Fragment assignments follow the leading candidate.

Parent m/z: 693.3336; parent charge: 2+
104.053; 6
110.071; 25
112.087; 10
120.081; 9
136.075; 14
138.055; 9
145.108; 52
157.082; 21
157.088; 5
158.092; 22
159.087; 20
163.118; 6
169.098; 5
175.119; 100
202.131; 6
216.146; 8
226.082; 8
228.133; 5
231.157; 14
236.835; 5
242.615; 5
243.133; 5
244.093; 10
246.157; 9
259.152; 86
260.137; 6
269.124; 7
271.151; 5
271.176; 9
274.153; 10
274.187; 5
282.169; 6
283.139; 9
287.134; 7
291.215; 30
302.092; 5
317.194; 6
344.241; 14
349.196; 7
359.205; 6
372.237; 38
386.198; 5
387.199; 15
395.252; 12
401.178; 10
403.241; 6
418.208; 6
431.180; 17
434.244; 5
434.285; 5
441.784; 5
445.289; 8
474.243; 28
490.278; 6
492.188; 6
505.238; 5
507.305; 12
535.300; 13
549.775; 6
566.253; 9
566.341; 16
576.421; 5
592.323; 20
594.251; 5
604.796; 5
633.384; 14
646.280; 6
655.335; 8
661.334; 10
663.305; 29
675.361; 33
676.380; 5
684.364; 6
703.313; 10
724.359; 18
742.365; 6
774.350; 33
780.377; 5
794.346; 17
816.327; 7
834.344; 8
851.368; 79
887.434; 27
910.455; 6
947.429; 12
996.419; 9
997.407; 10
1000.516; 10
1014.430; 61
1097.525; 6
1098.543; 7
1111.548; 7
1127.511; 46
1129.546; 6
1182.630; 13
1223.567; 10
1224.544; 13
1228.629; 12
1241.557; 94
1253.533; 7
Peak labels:
- y1 +R, 175.12
- y3 +NE, 418.21
- y4 +S, 505.24
- y6 +GT, 663.31
- y7 +M, 794.35
- y8 +G, 851.37
- y9 +Y, 1014.43
- y10 +L, 1127.51
- b1 +(+144.10)-N, 259.15
- b2 +L, 372.24
- b3 +Y, 535.30
- b4 +G, 592.32
- b6 +MG, 780.38
- y1-NH3, 158.09
- y2-NH3, 287.13
- y3-NH3, 401.18
- y6-NH3, 646.28
- y8-NH3, 834.34
- y9-H2O, 996.42
- y9-NH3, 997.41
- a1, 231.16
- a2, 344.24
- a3, 507.31
- int. NE-H2O, 226.08
- int. NE, 244.09
- imm(M), 104.05
- imm(R-NH3), 112.09
- imm(Y), 136.08
- whole tag, 145.11
Peptide call: (+144.10)-NLYGMGTSNER, 0.99
Chemical formula: C54[13C]3H92N17[15N]O20S
Precursor error: -0.0 ppm
Share of listed intensity explained: 47%
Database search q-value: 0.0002
Taxon: Mus musculus
Measured neutral mass: 1384.653 Da
Stretches of unproven order: N9-E10

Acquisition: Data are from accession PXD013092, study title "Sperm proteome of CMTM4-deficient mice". The origin of the sample is Mus musculus. Sample details: material: sperm; itraq mix: Cmtm4 knockout and wild type. Protein cleavage by trypsin. Measurements were performed with Q Exactive as the instrument.